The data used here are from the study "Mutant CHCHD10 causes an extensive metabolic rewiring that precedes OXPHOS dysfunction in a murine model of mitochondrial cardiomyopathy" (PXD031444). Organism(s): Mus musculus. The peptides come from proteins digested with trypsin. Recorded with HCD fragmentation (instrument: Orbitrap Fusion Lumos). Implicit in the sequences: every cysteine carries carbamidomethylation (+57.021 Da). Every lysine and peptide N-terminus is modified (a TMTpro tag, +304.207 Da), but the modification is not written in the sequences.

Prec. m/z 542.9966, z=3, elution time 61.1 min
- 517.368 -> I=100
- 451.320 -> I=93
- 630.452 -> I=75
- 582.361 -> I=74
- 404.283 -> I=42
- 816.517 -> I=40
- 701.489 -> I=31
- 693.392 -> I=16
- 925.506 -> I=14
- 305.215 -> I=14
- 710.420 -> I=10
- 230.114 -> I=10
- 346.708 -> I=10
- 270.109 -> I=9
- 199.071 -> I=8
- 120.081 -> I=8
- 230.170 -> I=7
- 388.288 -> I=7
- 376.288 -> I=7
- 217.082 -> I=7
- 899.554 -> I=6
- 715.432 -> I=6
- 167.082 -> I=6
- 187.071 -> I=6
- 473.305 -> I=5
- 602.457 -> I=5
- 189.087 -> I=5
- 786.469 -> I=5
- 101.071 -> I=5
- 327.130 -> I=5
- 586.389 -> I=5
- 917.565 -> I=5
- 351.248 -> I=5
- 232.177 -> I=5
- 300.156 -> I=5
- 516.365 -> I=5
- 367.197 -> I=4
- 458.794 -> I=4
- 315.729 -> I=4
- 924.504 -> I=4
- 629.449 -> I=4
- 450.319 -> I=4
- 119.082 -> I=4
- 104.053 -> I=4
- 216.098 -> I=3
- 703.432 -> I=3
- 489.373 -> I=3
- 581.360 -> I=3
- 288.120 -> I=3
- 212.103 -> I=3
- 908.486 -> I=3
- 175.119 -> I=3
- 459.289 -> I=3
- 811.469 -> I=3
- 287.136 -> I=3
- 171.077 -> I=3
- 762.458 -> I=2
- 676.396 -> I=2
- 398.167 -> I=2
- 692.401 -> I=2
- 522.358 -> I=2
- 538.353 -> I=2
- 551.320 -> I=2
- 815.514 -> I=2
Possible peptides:
1. VLIADTQMK - 99%
PTMs: only the fixed ones | Formula: C60[13C]14H129N13[15N]4O20S | Calculated mass: 1625.9672 Da | Precursor error: +0.5 ppm | Intensity explained: 79% | Bond coverage: 8 of 8 | Organism: Mus musculus | Stretches of unproven order: none
Fragment matches: 101.071 (Q immonium), 104.053 (M immonium), 187.071 (internal AD), 189.087 (internal DT-28), 199.071 (internal DT-18), 212.103 (internal TQ-18), 217.082 (internal DT), 230.114 (internal TQ), 270.109 (internal ADT-18), 288.120 (internal ADT), 300.156 (internal IAD), 305.215 (tag ion), 376.288 (a1), 404.283 (b1), 451.320 (y1), 489.373 (a2), 517.368 (b2), 582.361 (y2), 602.457 (a3), 630.452 (b3), 693.392 (y3-17), 701.489 (b4), 710.420 (y3), 811.469 (y4), 816.517 (b5), 899.554 (b6-18), 908.486 (y5-18), 917.565 (b6)